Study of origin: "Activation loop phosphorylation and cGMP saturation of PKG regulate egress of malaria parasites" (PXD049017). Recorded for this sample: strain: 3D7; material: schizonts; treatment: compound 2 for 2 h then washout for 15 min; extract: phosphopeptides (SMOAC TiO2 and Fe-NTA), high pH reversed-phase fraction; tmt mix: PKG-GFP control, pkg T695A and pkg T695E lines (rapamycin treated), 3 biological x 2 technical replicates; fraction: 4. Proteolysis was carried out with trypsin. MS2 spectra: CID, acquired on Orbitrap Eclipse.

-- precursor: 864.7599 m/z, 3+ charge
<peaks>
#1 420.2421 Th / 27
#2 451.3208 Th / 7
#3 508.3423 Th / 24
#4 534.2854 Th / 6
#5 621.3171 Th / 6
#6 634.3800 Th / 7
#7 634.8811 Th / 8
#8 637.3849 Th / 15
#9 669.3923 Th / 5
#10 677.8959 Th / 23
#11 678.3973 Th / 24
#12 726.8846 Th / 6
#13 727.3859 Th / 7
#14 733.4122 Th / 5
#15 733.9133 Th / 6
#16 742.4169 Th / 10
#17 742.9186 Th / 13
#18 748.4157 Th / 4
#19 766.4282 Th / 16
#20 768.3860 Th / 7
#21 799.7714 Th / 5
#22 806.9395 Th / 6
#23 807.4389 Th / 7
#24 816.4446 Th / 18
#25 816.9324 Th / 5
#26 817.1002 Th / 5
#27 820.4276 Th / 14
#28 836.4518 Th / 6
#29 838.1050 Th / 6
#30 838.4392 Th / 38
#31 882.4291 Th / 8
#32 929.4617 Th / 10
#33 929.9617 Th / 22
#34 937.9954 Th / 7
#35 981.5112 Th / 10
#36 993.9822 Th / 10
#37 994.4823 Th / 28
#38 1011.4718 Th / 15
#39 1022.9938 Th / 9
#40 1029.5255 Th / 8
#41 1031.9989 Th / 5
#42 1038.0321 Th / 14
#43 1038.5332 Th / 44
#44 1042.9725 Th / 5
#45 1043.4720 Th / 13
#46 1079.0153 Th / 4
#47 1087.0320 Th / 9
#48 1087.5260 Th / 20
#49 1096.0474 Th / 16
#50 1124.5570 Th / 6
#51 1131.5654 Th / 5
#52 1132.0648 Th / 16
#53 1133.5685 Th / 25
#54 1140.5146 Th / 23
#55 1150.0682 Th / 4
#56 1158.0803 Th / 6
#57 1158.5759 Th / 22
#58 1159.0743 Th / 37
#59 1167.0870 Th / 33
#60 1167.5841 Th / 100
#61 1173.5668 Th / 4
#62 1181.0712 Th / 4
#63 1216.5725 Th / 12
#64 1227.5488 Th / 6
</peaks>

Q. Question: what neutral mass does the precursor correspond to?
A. Take the m/z, subtract 1.00728, multiply what remains by 3, and you get 2591.258 Da.

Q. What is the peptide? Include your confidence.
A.
1) [TMTpro]-DNSFNEESK[TMTpro]S[Phospho]EEGK[TMTpro] (prob. 0.98)

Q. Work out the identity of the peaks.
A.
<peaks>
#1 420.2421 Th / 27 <b(1)>
#2 451.3208 Th / 7 <y(1)>
#3 508.3423 Th / 24 <y(2)>
#4 534.2854 Th / 6 <b(2)>
#5 621.3171 Th / 6 <b(3)>
#6 634.3800 Th / 7 <y(6)-H3PO4++>
#7 634.8811 Th / 8 <y(6)-H3PO4++ isotope>
#8 637.3849 Th / 15 <y(3)>
#9 669.3923 Th / 5 <none>
#10 677.8959 Th / 23 <y(7)-H3PO4++>
#11 678.3973 Th / 24 <y(7)-H3PO4++ isotope>
#12 726.8846 Th / 6 <y(7)++>
#13 727.3859 Th / 7 <y(7)++ isotope>
#14 733.4122 Th / 5 <none>
#15 733.9133 Th / 6 <none>
#16 742.4169 Th / 10 <y(8)-H3PO4++>
#17 742.9186 Th / 13 <y(8)-H3PO4++ isotope>
#18 748.4157 Th / 4 <y(4)-H2O>
#19 766.4282 Th / 16 <y(4)>
#20 768.3860 Th / 7 <b(4)>
#21 799.7714 Th / 5 <none>
#22 806.9395 Th / 6 <y(9)-H3PO4++>
#23 807.4389 Th / 7 <y(9)-H3PO4++ isotope>
#24 816.4446 Th / 18 <none>
#25 816.9324 Th / 5 <none>
#26 817.1002 Th / 5 <none>
#27 820.4276 Th / 14 <none>
#28 836.4518 Th / 6 <none>
#29 838.1050 Th / 6 <none>
#30 838.4392 Th / 38 <none>
#31 882.4291 Th / 8 <b(5)>
#32 929.4617 Th / 10 <b(11)-H3PO4++>
#33 929.9617 Th / 22 <b(11)-H3PO4++ isotope>
#34 937.9954 Th / 7 <none>
#35 981.5112 Th / 10 <none>
#36 993.9822 Th / 10 <b(12)-H3PO4++>
#37 994.4823 Th / 28 <none>
#38 1011.4718 Th / 15 <b(6)>
#39 1022.9938 Th / 9 <none>
#40 1029.5255 Th / 8 <none>
#41 1031.9989 Th / 5 <none>
#42 1038.0321 Th / 14 <y(13)-H3PO4++>
#43 1038.5332 Th / 44 <none>
#44 1042.9725 Th / 5 <b(12)++>
#45 1043.4720 Th / 13 <none>
#46 1079.0153 Th / 4 <none>
#47 1087.0320 Th / 9 <none>
#48 1087.5260 Th / 20 <none>
#49 1096.0474 Th / 16 <none>
#50 1124.5570 Th / 6 <none>
#51 1131.5654 Th / 5 <none>
#52 1132.0648 Th / 16 <none>
#53 1133.5685 Th / 25 <none>
#54 1140.5146 Th / 23 <b(7)>
#55 1150.0682 Th / 4 <none>
#56 1158.0803 Th / 6 <none>
#57 1158.5759 Th / 22 <none>
#58 1159.0743 Th / 37 <none>
#59 1167.0870 Th / 33 <none>
#60 1167.5841 Th / 100 <none>
#61 1173.5668 Th / 4 <none>
#62 1181.0712 Th / 4 <none>
#63 1216.5725 Th / 12 <none>
#64 1227.5488 Th / 6 <b(8)>
</peaks>